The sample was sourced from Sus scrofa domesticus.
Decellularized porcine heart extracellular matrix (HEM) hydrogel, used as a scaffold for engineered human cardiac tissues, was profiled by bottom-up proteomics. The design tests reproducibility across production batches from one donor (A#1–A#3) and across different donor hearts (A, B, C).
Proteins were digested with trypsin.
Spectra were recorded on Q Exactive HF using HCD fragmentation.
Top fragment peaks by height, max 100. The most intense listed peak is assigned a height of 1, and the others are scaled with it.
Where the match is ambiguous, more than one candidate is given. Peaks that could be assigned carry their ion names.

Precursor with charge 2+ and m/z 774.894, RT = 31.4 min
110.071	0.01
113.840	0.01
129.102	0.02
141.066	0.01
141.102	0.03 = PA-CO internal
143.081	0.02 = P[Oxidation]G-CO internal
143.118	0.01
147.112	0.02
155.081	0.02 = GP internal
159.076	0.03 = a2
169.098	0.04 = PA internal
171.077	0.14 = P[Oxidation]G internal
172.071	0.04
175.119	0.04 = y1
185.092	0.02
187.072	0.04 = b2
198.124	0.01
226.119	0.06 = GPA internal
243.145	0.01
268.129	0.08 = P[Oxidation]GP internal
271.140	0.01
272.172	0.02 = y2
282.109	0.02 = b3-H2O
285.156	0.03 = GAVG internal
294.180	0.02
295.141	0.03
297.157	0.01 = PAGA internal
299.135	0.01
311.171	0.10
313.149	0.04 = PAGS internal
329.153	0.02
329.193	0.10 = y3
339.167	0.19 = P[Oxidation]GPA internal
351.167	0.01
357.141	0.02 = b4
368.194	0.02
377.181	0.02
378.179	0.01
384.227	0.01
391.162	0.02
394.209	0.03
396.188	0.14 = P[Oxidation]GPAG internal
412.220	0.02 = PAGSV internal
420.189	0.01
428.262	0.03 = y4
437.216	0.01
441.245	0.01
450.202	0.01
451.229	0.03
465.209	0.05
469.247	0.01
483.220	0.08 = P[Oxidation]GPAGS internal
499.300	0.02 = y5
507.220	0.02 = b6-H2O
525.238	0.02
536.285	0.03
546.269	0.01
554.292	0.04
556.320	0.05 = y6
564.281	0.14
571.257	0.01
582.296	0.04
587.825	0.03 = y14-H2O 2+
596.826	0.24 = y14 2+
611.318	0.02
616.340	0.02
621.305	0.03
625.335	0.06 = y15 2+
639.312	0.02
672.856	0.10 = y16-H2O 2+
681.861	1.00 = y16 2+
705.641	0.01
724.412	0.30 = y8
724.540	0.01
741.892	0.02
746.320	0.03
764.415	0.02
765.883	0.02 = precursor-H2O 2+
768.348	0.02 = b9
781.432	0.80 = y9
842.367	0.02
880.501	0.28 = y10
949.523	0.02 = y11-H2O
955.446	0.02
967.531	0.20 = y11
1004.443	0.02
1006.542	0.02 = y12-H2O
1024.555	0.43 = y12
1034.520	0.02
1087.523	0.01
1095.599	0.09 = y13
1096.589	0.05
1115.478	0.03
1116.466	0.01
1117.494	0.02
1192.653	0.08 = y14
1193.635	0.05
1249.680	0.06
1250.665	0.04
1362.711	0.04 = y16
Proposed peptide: GEP[Oxidation]GPAGSVGPAGAVGPR
Estimated probability: 90%
Modifications: oxidation on P3 | Calculated monoisotopic mass: 1547.7692 Da | Precursor neutral mass: 1547.773 Da